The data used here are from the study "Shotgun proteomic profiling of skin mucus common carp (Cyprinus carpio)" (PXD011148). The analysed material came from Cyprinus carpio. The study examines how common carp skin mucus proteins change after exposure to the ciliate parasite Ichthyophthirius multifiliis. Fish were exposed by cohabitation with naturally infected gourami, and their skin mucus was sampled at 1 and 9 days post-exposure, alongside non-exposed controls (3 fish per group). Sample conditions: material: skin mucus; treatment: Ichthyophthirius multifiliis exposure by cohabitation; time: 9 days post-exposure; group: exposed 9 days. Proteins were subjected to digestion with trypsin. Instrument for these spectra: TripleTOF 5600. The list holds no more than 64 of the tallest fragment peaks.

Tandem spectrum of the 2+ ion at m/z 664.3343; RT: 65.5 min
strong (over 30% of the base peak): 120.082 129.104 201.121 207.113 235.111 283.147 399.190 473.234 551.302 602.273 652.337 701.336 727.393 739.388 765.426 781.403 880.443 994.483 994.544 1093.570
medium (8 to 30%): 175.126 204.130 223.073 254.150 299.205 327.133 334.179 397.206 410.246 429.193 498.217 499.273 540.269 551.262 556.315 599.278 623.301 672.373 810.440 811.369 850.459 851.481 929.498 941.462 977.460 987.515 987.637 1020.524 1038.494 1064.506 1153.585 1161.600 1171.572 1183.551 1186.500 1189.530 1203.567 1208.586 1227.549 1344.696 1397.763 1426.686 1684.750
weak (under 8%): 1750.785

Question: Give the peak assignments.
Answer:
551.302,y5
652.337,y6
765.426,y7
880.443,y8
994.483,y9
1093.570,y10
235.111,b2
334.179,b3
977.460,y9-NH3
207.113,a2
120.082,imm(F)

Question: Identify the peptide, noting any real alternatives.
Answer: SFVNDITSAAFR
Chance of being right: 99%

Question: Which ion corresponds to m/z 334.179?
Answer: That's b3 at m/z 334.179, in other words the first 3 residues (SFV), charge 1+.

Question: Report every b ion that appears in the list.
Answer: b2 and b3.

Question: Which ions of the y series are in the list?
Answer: y5, y6, y7, y8, y9 and y10.

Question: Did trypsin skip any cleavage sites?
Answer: Count: 0.